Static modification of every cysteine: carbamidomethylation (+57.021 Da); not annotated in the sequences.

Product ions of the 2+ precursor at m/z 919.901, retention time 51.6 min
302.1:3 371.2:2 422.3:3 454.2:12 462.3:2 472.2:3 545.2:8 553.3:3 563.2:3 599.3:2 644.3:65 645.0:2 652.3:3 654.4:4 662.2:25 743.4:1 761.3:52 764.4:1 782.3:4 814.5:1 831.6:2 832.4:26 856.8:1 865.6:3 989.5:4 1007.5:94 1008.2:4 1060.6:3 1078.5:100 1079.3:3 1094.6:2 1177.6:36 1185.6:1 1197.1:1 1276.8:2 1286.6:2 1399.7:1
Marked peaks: {"b2": 302.1, "y3": 422.3, "b3": 462.3, "b4-H2O": 545.2, "y4": 553.3, "b4": 563.2, "b5-H2O": 644.3, "y5": 654.4, "b5": 662.2, "b6-H2O": 743.4, "b6": 761.3, "y6": 782.3, "b7-H2O": 814.5, "b7": 832.4, "y8-H2O": 989.5, "y8": 1007.5, "y9-H2O": 1060.6, "y9": 1078.5, "y9 isotope": 1079.3, "y10": 1177.6, "b10": 1185.6, "y11": 1276.8, "b11": 1286.6, "b12-H2O": 1399.7}
Ranking:
#1 [Formyl]-CICTVVAPQQTMCSR	probable
Mods: formylation on the N-terminus
Elemental formula: C72H123N23O25S4
Calculated mass: 1837.7943 Da
Matched intensity: 92%
Backbone bonds with an ion: 10 of 14
Stretches of unproven order: C1-I2, P8-Q9, C13-R15

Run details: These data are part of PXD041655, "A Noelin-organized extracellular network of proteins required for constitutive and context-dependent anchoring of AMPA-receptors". The study covers Mus musculus and Rattus norvegicus. The sample: method: Orbitrap Elite, nanoLC-MS/MS, CID top-10, positive; genotype: wild type; treatment: affinity purification with anti-His-tag antibody. The peptides result from digestion with trypsin. Fragmentation type: CID. Fragments were measured at unit resolution, so match them within 0.5 m/z.